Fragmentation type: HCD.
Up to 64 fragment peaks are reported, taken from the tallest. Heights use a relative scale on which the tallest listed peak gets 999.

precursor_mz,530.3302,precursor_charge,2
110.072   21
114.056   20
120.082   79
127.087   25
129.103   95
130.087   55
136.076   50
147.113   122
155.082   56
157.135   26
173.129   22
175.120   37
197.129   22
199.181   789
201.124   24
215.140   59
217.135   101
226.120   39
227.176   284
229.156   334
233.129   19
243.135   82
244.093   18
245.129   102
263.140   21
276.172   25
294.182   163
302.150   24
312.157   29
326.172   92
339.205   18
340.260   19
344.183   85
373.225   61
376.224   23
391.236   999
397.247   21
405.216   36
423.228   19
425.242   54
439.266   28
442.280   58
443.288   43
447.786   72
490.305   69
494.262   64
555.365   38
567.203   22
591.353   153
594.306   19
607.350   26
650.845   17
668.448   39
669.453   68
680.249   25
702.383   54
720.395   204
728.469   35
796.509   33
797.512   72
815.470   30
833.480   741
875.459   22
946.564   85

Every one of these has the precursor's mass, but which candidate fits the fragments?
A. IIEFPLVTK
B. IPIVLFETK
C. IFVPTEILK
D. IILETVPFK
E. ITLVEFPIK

Candidate D.

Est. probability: 99%
Ions assigned: 120.082 = imm F, 129.103 = y1-H2O, 130.087 = y1-NH3, 147.113 = y1, 173.129 = int. TV-CO, 197.129 = int. VP, 199.181 = a2, 201.124 = int. TV, 215.140 = int. LE-CO, 217.135 = int. PF-CO, 227.176 = b2, 243.135 = int. LE, 245.129 = int. PF, 276.172 = y2-H2O, 294.182 = y2, 326.172 = int. LET-H2O, 340.260 = b3, 344.183 = int. LET, 373.225 = y3-H2O, 391.236 = y3, 490.305 = y4, 591.353 = y5, 702.383 = y6-H2O, 720.395 = y6, 815.470 = y7-H2O, 833.480 = y7, 946.564 = y8